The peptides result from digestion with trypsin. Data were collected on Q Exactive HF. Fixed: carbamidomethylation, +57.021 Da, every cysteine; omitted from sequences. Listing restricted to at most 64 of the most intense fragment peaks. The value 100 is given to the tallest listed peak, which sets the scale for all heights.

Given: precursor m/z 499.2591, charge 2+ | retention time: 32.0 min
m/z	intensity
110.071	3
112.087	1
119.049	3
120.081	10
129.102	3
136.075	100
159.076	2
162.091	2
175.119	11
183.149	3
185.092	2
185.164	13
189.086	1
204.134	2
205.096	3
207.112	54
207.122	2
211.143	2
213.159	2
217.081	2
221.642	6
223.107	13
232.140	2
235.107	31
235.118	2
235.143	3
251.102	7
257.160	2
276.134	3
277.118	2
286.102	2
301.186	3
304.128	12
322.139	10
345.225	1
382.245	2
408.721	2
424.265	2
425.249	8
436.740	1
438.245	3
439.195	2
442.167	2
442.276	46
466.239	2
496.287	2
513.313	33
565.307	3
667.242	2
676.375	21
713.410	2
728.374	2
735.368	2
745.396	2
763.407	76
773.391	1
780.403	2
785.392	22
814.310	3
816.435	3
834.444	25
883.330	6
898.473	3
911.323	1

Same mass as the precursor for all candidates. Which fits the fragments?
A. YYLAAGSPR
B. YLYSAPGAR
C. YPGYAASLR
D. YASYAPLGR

Option: D; peptide: YASYAPLGR. b and y ions that find a matching peak: 2 for A, 2 for B, 2 for C and 12 for D.

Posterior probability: 99%
Fragment annotation: [(136.075, "imm Y"), (763.407, "y7"), (207.112, "a2"), (442.276, "y4"), (513.313, "y5"), (235.107, "b2"), (834.444, "y8"), (676.375, "y6"), (223.107, "internal SY-CO"), (304.128, "b3-H2O"), (175.119, "y1"), (322.139, "b3"), (425.249, "y4-NH3"), (251.102, "internal SY"), (221.642, "y4^2+"), (816.435, "y8-H2O"), (183.149, "internal PL-CO"), (424.265, "y4-H2O"), (211.143, "internal PL"), (232.140, "y2"), (745.396, "y7-H2O"), (496.287, "y5-NH3"), (257.160, "y5^2+"), (159.076, "internal AS"), (408.721, "y8-H2O^2+"), (112.087, "imm R-NH3"), (345.225, "y3")]